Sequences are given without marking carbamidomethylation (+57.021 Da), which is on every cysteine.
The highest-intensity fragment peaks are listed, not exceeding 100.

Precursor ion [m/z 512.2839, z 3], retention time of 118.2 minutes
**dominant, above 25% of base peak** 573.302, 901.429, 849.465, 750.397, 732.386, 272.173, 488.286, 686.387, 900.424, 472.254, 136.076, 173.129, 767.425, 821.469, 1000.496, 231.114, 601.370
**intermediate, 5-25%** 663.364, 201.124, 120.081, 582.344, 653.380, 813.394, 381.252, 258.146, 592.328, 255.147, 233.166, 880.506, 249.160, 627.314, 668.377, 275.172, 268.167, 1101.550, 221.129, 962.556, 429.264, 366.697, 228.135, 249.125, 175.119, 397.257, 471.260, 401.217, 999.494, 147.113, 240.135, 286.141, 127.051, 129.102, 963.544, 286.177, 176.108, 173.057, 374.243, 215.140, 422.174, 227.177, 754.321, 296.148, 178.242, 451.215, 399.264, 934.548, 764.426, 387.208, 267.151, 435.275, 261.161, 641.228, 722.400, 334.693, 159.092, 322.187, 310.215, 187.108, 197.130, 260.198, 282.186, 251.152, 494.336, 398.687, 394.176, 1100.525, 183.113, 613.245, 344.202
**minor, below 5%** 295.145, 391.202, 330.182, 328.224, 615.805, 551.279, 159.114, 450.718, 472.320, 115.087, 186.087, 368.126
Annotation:
| m/z | ion |
|---|---|
| 573.30 | y5 |
| 849.47 | b7 |
| 750.40 | b6 |
| 732.39 | b6-H2O |
| 272.17 | y2 |
| 686.39 | y6 |
| 472.25 | y4 |
| 136.08 | immonium Y |
| 821.47 | a7 |
| 663.36 | b5 |
| 120.08 | immonium F |
| 258.15 | int(ASV) |
| 592.33 | b4 |
| 255.15 | y2-NH3 |
| 668.38 | y6-H2O |
| 268.17 | int(LTA-H2O) |
| 962.56 | b8 |
| 429.26 | b3 |
| 366.70 | b6-H2O²⁺ |
| 175.12 | y1 |
| 401.22 | y3 |
| 240.14 | int(ASV-H2O) |
| 286.18 | int(LTA) |
| 722.40 | a6 |
| 334.69 | y6-H2O²⁺ |
Matches:
1. (+26)-RVFYASVLTAEPR (confidence 0.70)
2. something unlisted (confidence 0.30)

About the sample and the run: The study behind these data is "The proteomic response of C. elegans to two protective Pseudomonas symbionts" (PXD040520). The sample was obtained from Caenorhabditis elegans. The study asks how two protective Pseudomonas isolates from the natural C. elegans microbiota change the host proteome. Wild-type worms were raised on peptone-free medium plates with lawns of P. lurida MYb11, P. fluorescens MYb115 or the control E. coli OP50, and were harvested as young adults, with four biological replicates per diet. Sample details: material: whole body; genotype: wild type; treatment: Escherichia coli OP50 (control); time: 12 h post L4 (young adult); medium: peptone-free medium plates. Digestion was done with trypsin. The peptide ions were fragmented by HCD; the mass spectrometer was Orbitrap Fusion Lumos.